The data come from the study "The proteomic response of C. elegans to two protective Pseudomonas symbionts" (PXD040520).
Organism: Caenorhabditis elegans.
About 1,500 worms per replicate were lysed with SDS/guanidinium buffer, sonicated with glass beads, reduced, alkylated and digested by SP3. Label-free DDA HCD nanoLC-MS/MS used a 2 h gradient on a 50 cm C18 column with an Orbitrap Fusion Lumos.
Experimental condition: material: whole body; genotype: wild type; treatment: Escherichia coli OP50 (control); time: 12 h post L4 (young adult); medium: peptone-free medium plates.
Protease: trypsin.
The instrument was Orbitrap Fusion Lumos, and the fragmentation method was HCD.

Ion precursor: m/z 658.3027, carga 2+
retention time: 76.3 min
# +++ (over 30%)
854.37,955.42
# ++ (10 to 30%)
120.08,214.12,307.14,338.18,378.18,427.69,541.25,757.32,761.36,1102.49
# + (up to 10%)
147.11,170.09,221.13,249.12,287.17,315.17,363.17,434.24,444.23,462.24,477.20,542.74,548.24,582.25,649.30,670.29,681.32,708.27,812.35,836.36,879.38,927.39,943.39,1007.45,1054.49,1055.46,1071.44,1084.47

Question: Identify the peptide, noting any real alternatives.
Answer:
1. GGVFTPSEYAC[+57.0215]K: 99%

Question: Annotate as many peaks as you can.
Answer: 120.08 imm F, 147.11 y1, 214.12 b3, 221.13 internal-FT-CO, 249.12 internal-FT, 307.14 y2, 378.18 y3, 427.69 y7 2+, 434.24 a5, 444.23 b5-H2O, 462.24 b5, 477.20 internal-PSEY, 541.25 y4, 542.74 y9-H2O 2+, 548.24 internal-PSEYA, 649.30 prec-H2O 2+, 670.29 y5, 708.27 internal-PSEYAC[+57.0215], 757.32 y6, 836.36 y7-H2O, 854.37 y7, 955.42 y8, 1084.47 y9-H2O, 1102.49 y9
Probably mixed in: NMQDM[+15.9949]VEDYR/2 at m/z 658.77, with 338.18 y2, 582.25 y4, 681.32 y5, 943.39 y7, 1071.44 y8